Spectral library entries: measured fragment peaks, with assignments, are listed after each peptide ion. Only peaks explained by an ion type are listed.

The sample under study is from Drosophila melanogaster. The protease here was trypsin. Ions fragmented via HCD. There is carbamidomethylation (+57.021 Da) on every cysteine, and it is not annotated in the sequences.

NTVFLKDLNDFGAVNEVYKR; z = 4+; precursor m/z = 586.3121
120.082	999	imm(F)
129.067	181	int GA
136.076	125	imm(Y)
175.120	329	y_1
188.104	434	a_2
198.089	199	b_2-H2O
216.099	345	b_2
270.146	119	y_6^3
297.157	162	b_3-H2O
315.168	123	b_3
466.280	313	y_3
565.350	294	y_4
694.396	215	y_5
791.408	121	y_6-NH3
808.435	772	y_6
907.501	324	y_7
978.541	135	y_8
1035.564	295	y_9
How sure: 99%

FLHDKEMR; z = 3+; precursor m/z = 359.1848
102.056	43	imm(E)
110.072	336	imm(H)
112.088	26	imm(R-NH3)
120.081	999	imm(F)
158.093	37	y_1-NH3
175.120	199	y_1
223.156	57	int LH-CO
233.166	120	a_2
251.151	134	int LH
253.094	107	int HD
306.160	193	y_2
366.178	22	int LHD
408.197	248	y_6^2
417.194	24	y_3-H2O
435.204	90	y_3
464.739	70	y_7^2
538.275	53	parent^2
563.299	157	y_4
661.302	23	y_5-NH3
678.327	297	y_5
How sure: 99%

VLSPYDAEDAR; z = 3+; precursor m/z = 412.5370
102.056	201	imm(E)
136.076	999	imm(Y)
175.120	358	y_1
185.166	193	a_2
246.157	858	y_2
361.184	352	y_3
376.152	260	int PYD
463.184	159	int SPYD
490.228	289	y_4
561.264	293	y_5
676.292	227	y_6
How sure: 99%